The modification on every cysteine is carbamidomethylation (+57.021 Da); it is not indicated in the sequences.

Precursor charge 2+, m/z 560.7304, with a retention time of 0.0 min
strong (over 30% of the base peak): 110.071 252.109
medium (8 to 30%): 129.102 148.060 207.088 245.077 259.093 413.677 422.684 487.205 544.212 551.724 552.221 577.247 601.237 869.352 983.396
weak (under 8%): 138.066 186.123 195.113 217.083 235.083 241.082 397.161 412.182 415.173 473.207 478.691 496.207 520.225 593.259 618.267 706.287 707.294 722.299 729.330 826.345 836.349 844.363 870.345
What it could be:
  HNYEGKDEE: almost certain
Modified residues: none
Mass error: -0.6 ppm
Matched intensity: 81%
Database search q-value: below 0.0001
Source protein: Complex III subunit 9 (UQCR10, A0A2U9CF87)
Observed mass: 1119.446 Da
Fragment matches: y1 (148.060), y4 (520.225), y5 (577.247), y6 (706.287), y7 (869.352), y8 (983.396), b2 (252.109), b3 (415.173), b4 (544.212), b5 (601.237), b6 (729.330), b7 (844.363), b7(2+) (422.684), b8(2+) (487.205), y2-18 (259.093), b2-17 (235.083), b3-18 (397.161), b7-18 (826.345), b7-18(2+) (413.677), b8-17(2+) (478.691), p-18(2+) (551.724), p-17(2+) (552.221), internal-GK (186.123), internal-DE-28 (217.083), internal-DE (245.077), immonium H (110.071)

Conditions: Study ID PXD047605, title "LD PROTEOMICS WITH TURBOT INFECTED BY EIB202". Sample origin: Scophthalmus maximus. Peptides were generated by digestion with trypsin. Spectra were recorded on Q Exactive HF using HCD fragmentation.